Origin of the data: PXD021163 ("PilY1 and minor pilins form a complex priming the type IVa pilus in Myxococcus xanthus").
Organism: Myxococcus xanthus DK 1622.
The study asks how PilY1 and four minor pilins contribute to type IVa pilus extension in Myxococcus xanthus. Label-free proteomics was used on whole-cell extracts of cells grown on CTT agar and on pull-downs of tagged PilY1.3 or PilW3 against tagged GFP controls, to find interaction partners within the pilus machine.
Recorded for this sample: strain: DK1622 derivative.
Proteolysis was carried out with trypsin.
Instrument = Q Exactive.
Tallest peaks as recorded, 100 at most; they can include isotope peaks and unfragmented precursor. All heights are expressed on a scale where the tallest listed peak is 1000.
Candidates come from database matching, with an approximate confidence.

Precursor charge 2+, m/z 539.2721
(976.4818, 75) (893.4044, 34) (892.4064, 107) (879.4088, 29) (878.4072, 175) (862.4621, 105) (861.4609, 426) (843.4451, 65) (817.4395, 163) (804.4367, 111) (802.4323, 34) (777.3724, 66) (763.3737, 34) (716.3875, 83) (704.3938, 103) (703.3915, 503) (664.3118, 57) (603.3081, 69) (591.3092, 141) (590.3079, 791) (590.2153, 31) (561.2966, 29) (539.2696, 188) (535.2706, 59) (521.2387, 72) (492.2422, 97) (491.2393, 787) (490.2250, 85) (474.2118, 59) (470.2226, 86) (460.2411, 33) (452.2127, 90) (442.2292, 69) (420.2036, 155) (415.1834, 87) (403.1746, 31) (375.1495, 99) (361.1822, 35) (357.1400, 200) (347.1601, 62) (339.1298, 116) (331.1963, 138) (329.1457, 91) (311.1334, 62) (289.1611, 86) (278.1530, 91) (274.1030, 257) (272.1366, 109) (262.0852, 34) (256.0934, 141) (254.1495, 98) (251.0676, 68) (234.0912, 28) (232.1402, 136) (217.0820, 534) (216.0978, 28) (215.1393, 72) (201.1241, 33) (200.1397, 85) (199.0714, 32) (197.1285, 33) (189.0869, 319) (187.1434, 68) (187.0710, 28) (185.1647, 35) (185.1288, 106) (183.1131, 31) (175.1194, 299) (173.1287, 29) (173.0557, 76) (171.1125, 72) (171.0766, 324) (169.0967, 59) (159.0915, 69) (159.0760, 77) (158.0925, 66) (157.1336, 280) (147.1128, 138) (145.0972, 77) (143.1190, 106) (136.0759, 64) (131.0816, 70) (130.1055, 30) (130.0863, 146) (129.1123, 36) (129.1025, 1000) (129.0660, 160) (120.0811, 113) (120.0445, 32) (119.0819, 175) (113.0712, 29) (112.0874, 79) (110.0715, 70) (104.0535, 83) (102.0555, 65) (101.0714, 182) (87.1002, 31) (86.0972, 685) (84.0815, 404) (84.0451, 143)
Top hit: TDGTLVAMNR
Certainty: almost certain, 99%
Modified residues: none
Molecular formula: C43H76N14O16S
Error: +1.1 ppm
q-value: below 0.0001
Protein: DNA-directed RNA polymerase subunit beta' (rpoC, Q1D7U2)
Location: 960-969
Organism: Myxococcus xanthus
Neutral mass: 1076.530 Da
Order taken from the database: none
Ions assigned: imm. L/I (86.0972) | imm. L/I iso1 (87.1002) | imm. M (104.0535) | imm. R-NH3 (112.0874) | imm. R (129.1123) | int GT-CO (131.0816) | int VA-CO (143.1190) | y1-NH3 (158.0925) | int GT (159.0760) | int VA (171.1125) | int DG (173.0557) | y1 (175.1194) | int TL-CO (187.1434) | a2 (189.0869) | int TL-H2O (197.1285) | b2-H2O (199.0714) | int TL (215.1393) | b2 (217.0820) | b3-H2O (256.0934) | y2-NH3 (272.1366) | b3 (274.1030) | y2 (289.1611) | b4-H2O (357.1400) | b4 (375.1495) | y3-NH3 (403.1746) | y3 (420.2036) | b5-H2O (470.2226) | y4-NH3 (474.2118) | y4 (491.2393) | y4 iso1 (492.2422) | precursor^2 (539.2696) | y5 (590.3079) | y5 iso1 (591.3092) | y6 (703.3915) | y6 iso1 (704.3938) | y7 (804.4367) | y8-H2O (843.4451) | y8 (861.4609) | y8 iso1 (862.4621) | y9 (976.4818)